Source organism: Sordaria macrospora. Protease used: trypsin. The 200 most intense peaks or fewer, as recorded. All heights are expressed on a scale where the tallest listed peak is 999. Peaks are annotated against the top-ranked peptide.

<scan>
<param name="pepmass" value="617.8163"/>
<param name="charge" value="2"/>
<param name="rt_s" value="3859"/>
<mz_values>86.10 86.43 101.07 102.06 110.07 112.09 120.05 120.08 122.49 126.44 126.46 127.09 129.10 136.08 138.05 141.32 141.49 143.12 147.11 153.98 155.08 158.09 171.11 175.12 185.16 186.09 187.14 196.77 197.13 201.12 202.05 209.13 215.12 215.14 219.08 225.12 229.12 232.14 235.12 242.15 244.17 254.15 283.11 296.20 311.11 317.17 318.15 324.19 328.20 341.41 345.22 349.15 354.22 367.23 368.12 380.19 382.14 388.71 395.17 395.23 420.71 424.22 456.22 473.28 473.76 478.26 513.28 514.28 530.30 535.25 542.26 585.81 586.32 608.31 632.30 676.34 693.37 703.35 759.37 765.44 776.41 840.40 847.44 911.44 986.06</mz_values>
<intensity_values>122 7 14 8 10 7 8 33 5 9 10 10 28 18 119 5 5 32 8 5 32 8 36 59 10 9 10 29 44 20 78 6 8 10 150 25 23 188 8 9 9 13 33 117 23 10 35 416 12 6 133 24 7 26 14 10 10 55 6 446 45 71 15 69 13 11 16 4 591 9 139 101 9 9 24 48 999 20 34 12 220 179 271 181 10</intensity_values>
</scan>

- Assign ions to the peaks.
  m/z 175.12: y1 +R
m/z 232.14: y2 +G
m/z 345.22: y3 +L
m/z 473.28: y4 +Q
m/z 530.30: y5 +G
m/z 693.37: y6 +Y
m/z 840.40: y7 +M[+15.9949]
m/z 420.71: y7++
m/z 911.44: y8 +A
m/z 456.22: y8++
m/z 225.12: b2 +[-17.0265]-QL
m/z 324.19: b3 +V
m/z 395.23: b4 +A
m/z 542.26: b5 +M[+15.9949]
m/z 158.09: y1-NH3
m/z 215.12: y2-NH3
m/z 328.20: y3-NH3
m/z 513.28: y5-NH3
m/z 676.34: y6-NH3
m/z 776.41: y7-CH4SO
m/z 388.71: y7-CH4SO++
m/z 847.44: y8-CH4SO
m/z 424.22: y8-CH4SO++
m/z 197.13: a2
m/z 296.20: a3
m/z 367.23: a4
m/z 585.81: precursor-CH4SO++
m/z 143.12: internal VA-CO
m/z 171.11: internal VA
m/z 186.09: internal GQ
m/z 219.08: internal AM[+15.9949]
m/z 242.15: internal QL
m/z 283.11: internal M[+15.9949]Y-CO
m/z 311.11: internal M[+15.9949]Y
m/z 318.15: internal VAM[+15.9949]
m/z 349.15: internal YGQ
m/z 368.12: internal M[+15.9949]YG
m/z 382.14: internal AM[+15.9949]Y
m/z 86.10: immonium L/I
m/z 101.07: immonium Q
m/z 112.09: immonium R-NH3
m/z 136.08: immonium Y
m/z 514.28: y5-NH3 isotope
m/z 586.32: precursor-CH4SO++ isotope

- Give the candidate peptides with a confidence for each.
  [-17.0265]-QLVAM[+15.9949]YGQLGR [99%]

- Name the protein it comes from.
  DNA-directed RNA polymerase RBP11-like dimerisation domain-containing protein (SMACR_02632, A0A8S9A5K0), residues 93 to 103.

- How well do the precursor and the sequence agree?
  The calculated value is m/z 617.8161, and the resulting error is +0.4 ppm.